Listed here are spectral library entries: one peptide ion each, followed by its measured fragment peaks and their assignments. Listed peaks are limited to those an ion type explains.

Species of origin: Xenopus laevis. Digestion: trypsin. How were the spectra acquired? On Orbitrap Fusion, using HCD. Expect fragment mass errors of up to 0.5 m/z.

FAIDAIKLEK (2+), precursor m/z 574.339
129.06 (89)(y1-H2O+)  147.02 (44)(y1+)  191.04 (80)(a2+)  201.10 (30)(b2-H2O+)
219.13 (100)(b2+)  314.19 (13)(b3-H2O+)  372.18 (12)(y3-NH3+)  389.22 (22)(y3+)
408.64 (17)(y7++)  465.32 (70)(y8++)  501.09 (44)(y9++ or b9++)  517.28 (31)(y4+)
701.49 (40)(y6+)  702.38 (23)(y6+ isotope)  798.42 (15)(y7-H2O+)  816.40 (82)(y7+)
817.43 (41)(y7+ isotope)  929.48 (69)(y8+)  930.44 (38)(y8+ isotope)  1000.50 (20)(y9+)
1001.53 (23)(b9+)
P(correct): 99%

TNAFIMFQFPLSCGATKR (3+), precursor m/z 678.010
120.14 (11)(Imm-F)  216.08 (49)(b2+)  287.12 (41)(b3+)  404.18 (7)(y3+)
466.68 (25)(y9++)  529.34 (7)(b5-H2O+)  540.28 (15)(y10++)  595.52 (14)(y11-H2O++)
604.33 (10)(y11++)  635.23 (8)(y6+)  644.56 (7)(y17+++)  660.20 (8)(b6-H2O+)
722.30 (26)(y7+)  743.49 (11)(y13++)  799.94 (15)(y14++)  835.32 (13)(y8+)
836.40 (8)(y8+ isotope)  932.44 (100)(y9+)  933.39 (52)(y9+ isotope)  1079.56 (40)(y10+)
1080.62 (8)(y10+ isotope)  1207.60 (14)(y11+)  1208.68 (5)(y11+ isotope)  1354.54 (8)(y12+)
1355.69 (8)(y12+ isotope)
P(correct): 99%

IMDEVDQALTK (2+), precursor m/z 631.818
129.14 (69)(y1-H2O+)  147.02 (47)(y1+)  217.13 (100)(a2+)  245.17 (41)(b2+)
360.20 (17)(b3+)  361.33 (24)(y3+)  543.21 (21)(y5-NH3+)  560.26 (25)(y5+)
658.23 (23)(y6-NH3+)  675.43 (37)(y6+)  774.43 (24)(y7+)  902.37 (9)(b8+)
903.38 (22)(y8+)  904.38 (8)(y8+ isotope)  1018.42 (74)(y9+)  1019.53 (54)(y9+ isotope)
1149.48 (37)(y10+)  1150.55 (27)(y10+ isotope)
P(correct): 99%

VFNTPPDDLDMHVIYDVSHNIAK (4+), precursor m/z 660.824
147.05 (21)(y1+)  218.11 (26)(y2+)  219.09 (90)(a2+)  247.10 (33)(b2+)
344.25 (8)(b3-NH3+)  361.19 (16)(b3+)  445.29 (11)(y4+)  694.88 (20)(y18+++)
727.22 (100)(y19+++)  821.63 (21)(y14++)  883.50 (18)(y8+)  935.91 (11)(y16++)
1041.68 (57)(y18++)  1046.53 (42)(y9+)  1047.47 (32)(y9+ isotope)  1159.60 (46)(y10+)
1160.67 (24)(y10+ isotope)  1258.68 (18)(y11+)  1259.52 (8)(y11+ isotope)
P(correct): 99%